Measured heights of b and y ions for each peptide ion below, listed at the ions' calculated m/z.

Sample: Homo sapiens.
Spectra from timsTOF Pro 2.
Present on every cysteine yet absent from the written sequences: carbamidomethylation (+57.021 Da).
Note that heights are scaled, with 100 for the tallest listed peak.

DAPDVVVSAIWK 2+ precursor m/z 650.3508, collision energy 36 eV
284.1241,17 b3|333.1921,17 y2|399.1510,29 b4|446.2762,48 y3|498.2195,49 b5|517.3133,43 y4
597.2878,32 b6|604.3453,81 y5|696.3563,15 b7|703.4138,81 y6|783.3883,22 b8|802.4822,100 y7
854.4254,11 b9|901.5505,45 y8|1016.5775,25 y9|1113.6302,18 y10

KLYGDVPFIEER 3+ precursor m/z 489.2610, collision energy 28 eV
273.6477,41 y4^2|304.1616,21 y2|387.2133,31 b7^2|395.7083,51 y6^2|405.2496,14 b3|433.2041,14 y3
546.2882,24 y4|577.2980,49 b5|676.3665,45 b6|693.3566,100 y5|790.4094,18 y6|920.4876,13 b8

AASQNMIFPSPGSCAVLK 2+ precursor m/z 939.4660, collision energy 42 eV
430.3024,100 y4|472.2150,62 b5|603.2555,65 b6|716.3396,78 b7|831.4393,32 y8|863.4080,34 b8
918.4713,74 y9|1015.5241,38 y10|1047.4928,40 b10|1162.5925,69 y11|1275.6765,52 y12|1288.5990,31 b13

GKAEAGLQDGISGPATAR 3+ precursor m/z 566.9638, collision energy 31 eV
386.2034,53 b4|464.2302,91 b10^2|514.2620,71 b6|515.2936,83 y5|564.2882,76 b12^2|659.3471,13 y7
870.4316,100 b9|927.4531,92 b10

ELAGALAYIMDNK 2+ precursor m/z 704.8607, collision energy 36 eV
261.1557,75 y2|376.1827,50 y3|442.2296,100 b5|507.2231,73 y4|555.3137,49 b6|620.3073,66 y5
626.3508,53 b7|783.3705,77 y6|854.4077,50 y7|967.4918,30 y8|1038.5288,20 y9|1095.5503,40 y10
1166.5874,98 y11

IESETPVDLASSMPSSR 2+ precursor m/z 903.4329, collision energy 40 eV
243.1339,100 b2|330.1660,44 b3|446.2358,69 y4|459.2086,50 b4|560.2562,83 b5|577.2762,54 y5
657.3090,60 b6|664.3083,39 y6|751.3403,28 y7|756.3774,46 b7|822.3774,54 y8|935.4615,35 y9
984.4884,18 b9|1050.4884,23 y10|1149.5569,12 y11|1246.6096,11 y12|1563.7319,29 y15

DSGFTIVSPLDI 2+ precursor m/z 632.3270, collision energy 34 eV
260.0877,51 b3|360.2129,53 y3|457.2657,100 y4|508.2038,33 b5|544.2977,49 y5|621.2878,45 b6
643.3661,40 y6|720.3563,37 b7|807.3883,33 b8|857.4979,26 y8|904.4411,33 b9|1017.5251,38 b10
1132.5521,41 b11

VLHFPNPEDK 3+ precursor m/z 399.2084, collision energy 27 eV
262.1397,100 y2|350.2187,54 b3|403.2214,83 b7^2|488.2351,87 y4|497.2871,31 b4|548.7747,65 y9^2
594.3398,51 b5|602.2780,49 y5|699.3308,36 y6|708.3828,42 b6|846.3992,26 y7

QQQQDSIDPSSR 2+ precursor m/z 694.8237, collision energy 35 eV
262.1510,15 y2|446.2358,100 y4|561.2627,41 y5|761.3788,60 y7|876.4058,27 y8|943.4116,29 b8
1004.4644,30 y9

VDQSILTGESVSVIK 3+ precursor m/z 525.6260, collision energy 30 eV
316.7025,84 y6^2|343.1612,75 b3|430.1932,53 b4|543.2773,42 b5|545.3657,58 y5|632.3978,70 y6
761.4404,43 y7|814.4305,31 b8|818.4618,100 y8|919.5095,75 y9|1032.5935,59 y10

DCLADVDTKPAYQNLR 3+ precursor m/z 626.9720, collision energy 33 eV
276.0649,21 b2|389.1489,23 b3|431.2325,28 y7^2|460.1860,15 b4|530.3045,42 y4|545.8038,33 y9^2
575.2130,16 b5|603.3173,20 y10^2|652.8515,25 y11^2|674.2814,8 b6|675.3057,21 b12^2|693.3679,26 y5
710.3650,19 y12^2|745.8835,45 y13^2|764.4050,15 y6|789.3083,13 b7|802.4255,37 y14^2|861.4577,100 y7
989.5527,18 y8|1090.6003,18 y9|1205.6273,24 y10

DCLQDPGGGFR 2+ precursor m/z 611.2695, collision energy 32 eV
276.0649,58 b2|322.1874,4 y2|379.2088,6 y3|389.1489,24 b3|436.2303,7 y4|493.2518,6 y5
517.2075,16 b4|590.3045,100 y6|632.2344,17 b5|705.3315,49 y7|786.3087,2 b7|833.3900,18 y8
900.3516,3 b9|946.4741,19 y9|1047.4200,6 b10

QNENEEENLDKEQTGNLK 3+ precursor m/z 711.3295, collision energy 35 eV
243.1088,76 b2|431.2613,59 y4|516.7697,100 y9^2|532.3090,66 y5|573.3117,68 y10^2|694.8544,76 y12^2
789.4101,51 y7|917.5051,29 y8|945.4398,67 y16^2